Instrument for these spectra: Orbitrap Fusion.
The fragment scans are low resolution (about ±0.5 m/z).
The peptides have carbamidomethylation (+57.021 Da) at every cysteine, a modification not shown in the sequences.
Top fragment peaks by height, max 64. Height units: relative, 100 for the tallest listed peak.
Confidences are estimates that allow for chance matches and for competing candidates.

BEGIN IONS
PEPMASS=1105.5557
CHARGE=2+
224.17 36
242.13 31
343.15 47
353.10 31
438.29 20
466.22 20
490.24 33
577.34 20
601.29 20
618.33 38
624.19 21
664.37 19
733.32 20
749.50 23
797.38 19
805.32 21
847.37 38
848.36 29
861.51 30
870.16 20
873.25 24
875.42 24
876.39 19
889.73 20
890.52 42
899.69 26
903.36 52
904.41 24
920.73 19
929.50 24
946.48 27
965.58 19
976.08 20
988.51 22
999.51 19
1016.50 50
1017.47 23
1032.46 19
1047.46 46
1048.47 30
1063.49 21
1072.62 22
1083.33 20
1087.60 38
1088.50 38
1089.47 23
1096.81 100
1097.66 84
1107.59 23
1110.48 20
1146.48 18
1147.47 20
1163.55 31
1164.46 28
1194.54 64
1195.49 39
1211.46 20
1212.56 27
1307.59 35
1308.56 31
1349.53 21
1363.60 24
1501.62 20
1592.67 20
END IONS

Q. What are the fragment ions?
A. 242.13 [y2 +SK[Label:13C(6)15N(2)]], 343.15 [y3 +T], 490.24 [y4 +F], 618.33 [y5 +Q], 733.32 [y6 +D], 847.37 [y7 +N], 946.48 [y8 +V], 1047.46 [y9 +T], 1194.54 [y10 +F], 1307.59 [y11 +I], 1501.62 [y13 +GH], 224.17 [b2 +SK[Label:13C(6)15N(2)]], 353.10 [b3 +E], 466.22 [b4 +I], 903.36 [b8], 1016.50 [b9 +I], 1163.55 [b10 +F], 1363.60 [b12 +TV], 1592.67 [b14 +ND], 601.29 [y5-NH3], 577.34 [b5-H2O], 999.51 [b9-NH3], 1146.48 [b10-NH3], 438.29 [a4], 875.42 [a8], 988.51 [a9], 929.50 [y16²⁺ or y8-NH3], 1096.81 [precursor-H2O²⁺], 904.41 [b8 iso1], 1017.47 [b9 iso1], 1048.47 [y9 iso1], 1164.46 [b10 iso1], 1195.49 [y10 iso1], 1308.56 [y11 iso1]

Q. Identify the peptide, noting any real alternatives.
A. SK[Label:13C(6)15N(2)]EIENGHIFTVNDQFTSK[Label:13C(6)15N(2)]
Chance of being right: 0.99